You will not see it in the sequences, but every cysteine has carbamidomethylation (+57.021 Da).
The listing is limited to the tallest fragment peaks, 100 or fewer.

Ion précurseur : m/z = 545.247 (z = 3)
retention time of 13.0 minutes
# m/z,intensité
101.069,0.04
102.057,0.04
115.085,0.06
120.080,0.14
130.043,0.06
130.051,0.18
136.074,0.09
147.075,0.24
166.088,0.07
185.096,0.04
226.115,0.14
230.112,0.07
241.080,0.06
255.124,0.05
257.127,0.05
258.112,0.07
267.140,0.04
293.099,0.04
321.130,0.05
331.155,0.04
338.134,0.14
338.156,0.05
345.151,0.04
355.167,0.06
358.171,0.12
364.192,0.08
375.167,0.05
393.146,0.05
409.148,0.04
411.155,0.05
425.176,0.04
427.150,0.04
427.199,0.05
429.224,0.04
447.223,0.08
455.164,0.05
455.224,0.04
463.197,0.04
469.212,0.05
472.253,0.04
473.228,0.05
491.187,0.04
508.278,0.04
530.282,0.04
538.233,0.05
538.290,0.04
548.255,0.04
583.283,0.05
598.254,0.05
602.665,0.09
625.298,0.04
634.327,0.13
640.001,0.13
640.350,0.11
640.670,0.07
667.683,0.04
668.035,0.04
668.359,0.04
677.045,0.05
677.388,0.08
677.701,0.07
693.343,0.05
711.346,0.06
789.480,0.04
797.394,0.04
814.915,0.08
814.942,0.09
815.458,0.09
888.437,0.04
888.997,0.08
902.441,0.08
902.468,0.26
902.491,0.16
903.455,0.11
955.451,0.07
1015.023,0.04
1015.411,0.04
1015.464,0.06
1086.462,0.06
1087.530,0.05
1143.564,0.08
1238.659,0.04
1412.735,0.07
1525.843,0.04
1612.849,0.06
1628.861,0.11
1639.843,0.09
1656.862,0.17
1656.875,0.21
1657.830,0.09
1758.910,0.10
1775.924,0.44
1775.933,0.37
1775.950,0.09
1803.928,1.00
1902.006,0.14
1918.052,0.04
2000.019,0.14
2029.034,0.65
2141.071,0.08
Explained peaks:
166.088 → y1
267.140 → y2
364.192 → y3
548.255 → y5
230.112 → b2
358.171 → b3
455.224 → b4
583.283 → b5
711.346 → b6
1086.462 → b9
530.282 → y5-H2O
693.343 → b6-H2O
101.069 → imm Q
102.057 → imm E
120.080 → imm F
Best match: TQQPQQDEMPSPTF, 0.90
Modified residues: none | Share of listed intensity explained: 10% | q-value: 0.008 | Protein: Apolipoprotein C-II (APOC2, P02655) | Protein positions: 23-36 | Protein's organism: Homo sapiens | Observed mass: 1632.719 Da | Order taken from the database: T1-Q2, D7-M9, P10-S11

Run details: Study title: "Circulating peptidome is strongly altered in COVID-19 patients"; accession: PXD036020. The biological source of the sample is Homo sapiens. Sample conditions: material: citrate plasma; extract: peptides (anion exchange enrichment, C18 SPE); clinical group: severe COVID-19. Measurement was carried out with no protease digestion. Run on Q Exactive Plus.